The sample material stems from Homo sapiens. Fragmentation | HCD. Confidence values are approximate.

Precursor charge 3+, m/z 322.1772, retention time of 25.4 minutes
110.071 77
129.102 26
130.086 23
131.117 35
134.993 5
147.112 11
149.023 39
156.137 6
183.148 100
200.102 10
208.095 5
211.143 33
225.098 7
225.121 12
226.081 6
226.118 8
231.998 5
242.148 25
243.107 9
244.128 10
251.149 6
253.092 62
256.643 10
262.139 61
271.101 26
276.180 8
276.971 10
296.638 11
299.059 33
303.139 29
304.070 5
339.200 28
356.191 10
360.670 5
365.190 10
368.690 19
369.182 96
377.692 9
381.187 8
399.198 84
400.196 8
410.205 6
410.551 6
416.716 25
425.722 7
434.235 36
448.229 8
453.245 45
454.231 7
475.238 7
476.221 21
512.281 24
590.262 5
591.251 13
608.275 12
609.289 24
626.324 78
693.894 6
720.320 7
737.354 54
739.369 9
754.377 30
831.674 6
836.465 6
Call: PLQNLHDK (confident, 99%)
Formula: C42H69N13O13
Intensity explained: 72%
Bonds covered: 7 of 7
Taxon: Homo sapiens
Peak labels:
* 147.11 = y1+
* 262.14 = y2+
* 399.20 = y3+
* 200.10 = y3++
* 512.28 = y4+
* 256.64 = y4++
* 626.32 = y5+
* 754.38 = y6+
* 377.69 = y6++
* 434.24 = y7++
* 211.14 = b2+
* 339.20 = b3+
* 453.25 = b4+
* 129.10 = y1-H2O+
* 130.09 = y1-NH3+
* 244.13 = y2-H2O+
* 381.19 = y3-H2O+
* 609.29 = y5-NH3+
* 737.35 = y6-NH3+
* 368.69 = y6-H2O++
* 369.18 = y6-NH3++
* 425.72 = y7-NH3++
* 183.15 = a2+
* 225.10 = HD-CO internal
* 242.15 = LQ internal
* 243.11 = QN internal
* 251.15 = LH internal
* 253.09 = HD internal
* 356.19 = LQN internal
* 365.19 = NLH internal
* 110.07 = Imm-H